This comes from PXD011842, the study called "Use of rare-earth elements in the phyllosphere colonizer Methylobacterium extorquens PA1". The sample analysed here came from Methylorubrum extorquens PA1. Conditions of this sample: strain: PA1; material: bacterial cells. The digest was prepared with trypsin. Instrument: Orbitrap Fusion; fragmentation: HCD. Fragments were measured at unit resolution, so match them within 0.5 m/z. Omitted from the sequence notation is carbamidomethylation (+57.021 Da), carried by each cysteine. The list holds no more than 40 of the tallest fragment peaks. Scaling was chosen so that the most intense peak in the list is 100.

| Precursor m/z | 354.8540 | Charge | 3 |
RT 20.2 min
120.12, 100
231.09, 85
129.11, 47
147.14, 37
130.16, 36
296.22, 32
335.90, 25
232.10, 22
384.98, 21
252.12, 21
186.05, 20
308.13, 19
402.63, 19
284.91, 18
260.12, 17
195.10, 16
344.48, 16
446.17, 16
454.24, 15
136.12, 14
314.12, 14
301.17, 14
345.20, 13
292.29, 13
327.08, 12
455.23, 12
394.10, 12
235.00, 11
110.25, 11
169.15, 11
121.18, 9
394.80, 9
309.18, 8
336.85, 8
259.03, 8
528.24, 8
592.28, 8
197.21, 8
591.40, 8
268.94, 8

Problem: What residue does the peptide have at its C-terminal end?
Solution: Lysine, symbol K.

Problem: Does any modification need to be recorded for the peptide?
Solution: Yes (cyclisation to pyroglutamate on the N-terminus).

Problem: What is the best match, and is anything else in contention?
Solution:
1. [-17.0265]-QFVNHGHIK: probable

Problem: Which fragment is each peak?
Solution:
y1: 147.14
y2: 260.12
y4: 454.24
y5: 591.40
y5^2: 296.22
y7^3: 268.94
b2: 259.03
y1-H2O: 129.11
a2: 231.09
y7^2 or b7^2: 402.63
imm(F): 120.12

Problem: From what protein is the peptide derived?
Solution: Small ribosomal subunit protein uS4 (rpsD, A9W966), residues 114 to 122.

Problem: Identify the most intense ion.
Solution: m/z 120.12 is labelled imm(F), which refers to the immonium ion of phenylalanine.

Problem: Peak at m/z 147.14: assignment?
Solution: The peak at m/z 147.14 comes from y1, that is, the last residue (K), charge 1+.